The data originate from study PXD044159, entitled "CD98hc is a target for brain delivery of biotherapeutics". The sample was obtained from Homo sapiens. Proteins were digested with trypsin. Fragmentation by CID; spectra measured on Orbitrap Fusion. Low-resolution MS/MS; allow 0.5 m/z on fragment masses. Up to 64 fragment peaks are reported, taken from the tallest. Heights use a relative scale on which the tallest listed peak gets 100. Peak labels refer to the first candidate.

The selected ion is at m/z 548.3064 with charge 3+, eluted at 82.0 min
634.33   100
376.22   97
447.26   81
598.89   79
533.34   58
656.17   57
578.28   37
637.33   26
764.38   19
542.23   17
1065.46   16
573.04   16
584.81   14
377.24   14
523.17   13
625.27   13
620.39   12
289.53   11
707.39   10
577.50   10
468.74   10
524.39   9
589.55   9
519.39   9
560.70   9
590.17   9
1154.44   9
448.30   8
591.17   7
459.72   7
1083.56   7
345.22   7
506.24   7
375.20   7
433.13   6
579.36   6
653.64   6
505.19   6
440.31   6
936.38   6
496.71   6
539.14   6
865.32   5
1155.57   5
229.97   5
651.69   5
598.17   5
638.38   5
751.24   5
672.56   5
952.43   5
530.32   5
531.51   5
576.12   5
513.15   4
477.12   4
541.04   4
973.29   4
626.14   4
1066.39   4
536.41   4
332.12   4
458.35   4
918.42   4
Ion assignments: 289.53 -> y3++; 376.22 -> y1; 377.24 -> y1 iso1; 433.13 -> b8++; 440.31 -> y6++; 447.26 -> y2; 448.30 -> y2 iso1; 459.72 -> b9-H2O++; 468.74 -> b9++; 496.71 -> y7++; 533.34 -> b10++; 542.23 -> parent-H2O+++; 578.28 -> y3; 579.36 -> y3 iso1; 598.89 -> b11++; 625.27 -> b12-H2O++; 634.33 -> b12++; 707.39 -> y4; 764.38 -> b7; 865.32 -> b8; 918.42 -> b9-H2O; 936.38 -> b9; 1065.46 -> b10; 1066.39 -> b10 iso1
Hits:
- VSHIDVITAEMAK(+229.16) (confidence 99%)
Modified residues: a TMT 6/10/11-plex tag on K13
Chemical formula: C69[13C]4H124N17[15N]O22S
Monoisotopic mass: 1641.8963 Da
Precursor error: +0.7 ppm
Intensity explained: 64%
Cleavages seen: 7 of 12
Protein: Structural maintenance of chromosomes protein 3 (SMC3, Q9UQE7)
Protein's organism: Homo sapiens
Measured neutral mass: 1641.897 Da
Order taken from the database: V1-V6